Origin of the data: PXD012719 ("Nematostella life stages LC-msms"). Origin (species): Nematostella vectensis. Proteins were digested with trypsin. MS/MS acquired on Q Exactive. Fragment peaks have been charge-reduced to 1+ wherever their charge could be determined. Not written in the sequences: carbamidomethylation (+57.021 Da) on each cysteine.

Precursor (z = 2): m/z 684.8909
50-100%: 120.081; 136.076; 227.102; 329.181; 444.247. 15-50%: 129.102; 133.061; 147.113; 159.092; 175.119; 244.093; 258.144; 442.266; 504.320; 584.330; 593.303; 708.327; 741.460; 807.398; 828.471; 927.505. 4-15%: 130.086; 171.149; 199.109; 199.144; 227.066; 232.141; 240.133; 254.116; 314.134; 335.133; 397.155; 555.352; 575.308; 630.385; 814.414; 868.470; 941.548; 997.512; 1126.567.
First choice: (carb)-TIAIIAEGIPEAK - 90%
Elemental formula: C61H105N15O20 | Monoisotopic mass: 1367.7660 Da | Matched intensity: 28% | Bonds covered: 6 of 12 | Protein match: ATP-citrate synthase (NEMVEDRAFT_v1g211386, A7SFA3) | Position in protein: 574-586 | Organism: Nematostella vectensis | Order taken from the database: T1-I2, A6-I9, P10-A12
Explained peaks: 129.10 is y1-H2O+; 130.09 is y1-NH3+; 147.11 is y1+; 240.13 is b2-H2O+; 258.14 is b2+; 329.18 is b3+; 442.27 is b4+; 444.25 is y4+; 555.35 is b5+; 927.51 is y9+